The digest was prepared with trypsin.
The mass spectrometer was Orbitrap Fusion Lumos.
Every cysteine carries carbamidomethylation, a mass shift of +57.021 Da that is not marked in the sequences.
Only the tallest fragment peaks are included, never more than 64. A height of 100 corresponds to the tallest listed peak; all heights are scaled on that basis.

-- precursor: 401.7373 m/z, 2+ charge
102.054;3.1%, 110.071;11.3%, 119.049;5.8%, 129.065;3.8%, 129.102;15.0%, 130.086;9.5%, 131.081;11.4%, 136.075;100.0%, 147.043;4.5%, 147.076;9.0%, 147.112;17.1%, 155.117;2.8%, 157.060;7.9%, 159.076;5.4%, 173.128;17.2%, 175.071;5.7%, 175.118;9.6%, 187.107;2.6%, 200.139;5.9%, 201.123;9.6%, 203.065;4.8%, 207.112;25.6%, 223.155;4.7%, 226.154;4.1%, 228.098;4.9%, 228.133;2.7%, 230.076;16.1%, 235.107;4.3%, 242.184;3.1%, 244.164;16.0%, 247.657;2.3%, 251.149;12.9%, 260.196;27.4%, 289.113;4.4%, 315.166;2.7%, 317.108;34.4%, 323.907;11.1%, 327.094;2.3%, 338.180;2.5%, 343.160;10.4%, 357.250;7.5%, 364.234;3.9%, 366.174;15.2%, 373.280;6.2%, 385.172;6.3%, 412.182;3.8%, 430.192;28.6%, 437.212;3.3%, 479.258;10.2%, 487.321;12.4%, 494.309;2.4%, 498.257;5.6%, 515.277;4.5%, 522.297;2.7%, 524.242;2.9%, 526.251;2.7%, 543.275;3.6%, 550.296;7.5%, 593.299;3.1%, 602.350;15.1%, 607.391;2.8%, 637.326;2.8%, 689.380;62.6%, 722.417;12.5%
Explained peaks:
mz,ion
129.102,y1-18
130.086,y1-17
147.112,y1
173.128,a2
201.123,b2
242.184,y2-18
244.164,y4^2+
260.196,y2
317.108,internal SDN
343.160,internal DNI
373.280,y3
412.182,b4-18
430.192,b4
487.321,y4
526.251,b5-17
543.275,b5
602.350,y5
689.380,y6
Top hit: LSDNILK - almost certain
Molecular formula: C35H63N9O12 | Mass error: +0.5 ppm | Cleavages seen: 6 of 6 | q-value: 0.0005 | Measured neutral mass: 801.460 Da | Stretches of unproven order: none